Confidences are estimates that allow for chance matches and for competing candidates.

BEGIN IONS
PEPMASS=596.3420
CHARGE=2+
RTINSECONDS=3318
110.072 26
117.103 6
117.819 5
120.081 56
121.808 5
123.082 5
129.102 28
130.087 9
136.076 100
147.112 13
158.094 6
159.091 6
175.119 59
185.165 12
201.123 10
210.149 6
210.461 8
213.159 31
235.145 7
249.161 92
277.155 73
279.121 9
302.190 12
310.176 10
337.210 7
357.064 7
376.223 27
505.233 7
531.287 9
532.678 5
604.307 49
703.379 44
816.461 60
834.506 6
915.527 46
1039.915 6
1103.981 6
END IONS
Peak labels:
175.119 y1 +R
505.233 y4 +QSD
604.307 y5 +V
703.379 y6 +V
816.461 y7 +L
915.527 y8 +V
277.155 b2 +LY
376.223 b3 +V
158.094 y1-NH3
531.287 y9-NH3 2+
249.161 a2
185.165 int. VL-CO
213.159 int. VL
136.076 immonium Y
Top candidate: LYVLVVQSDR (99%)
Error: +3.0 ppm | Backbone bonds with an ion: 6 of 9 | Protein match: PsbP C-terminal domain-containing protein (PTTT1_LOCUS26453, A0A8J9S6I7) | Precursor neutral mass: 1190.669 Da

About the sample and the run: Sample organism: Phaeodactylum tricornutum. The study provides a reference proteome of the model diatom Phaeodactylum tricornutum under nitrogen shortage. Cells were grown for 7 days in triplicate flasks in nitrogen-rich (10N10P) or nitrate-free (00N10P) artificial seawater medium, and proteomes were compared by label-free quantitative proteomics. Experimental condition: strain: Pt1 CCMP2561; material: cells; time: 7 days. The sample was digested using trypsin. Measured on Q Exactive HF (HCD).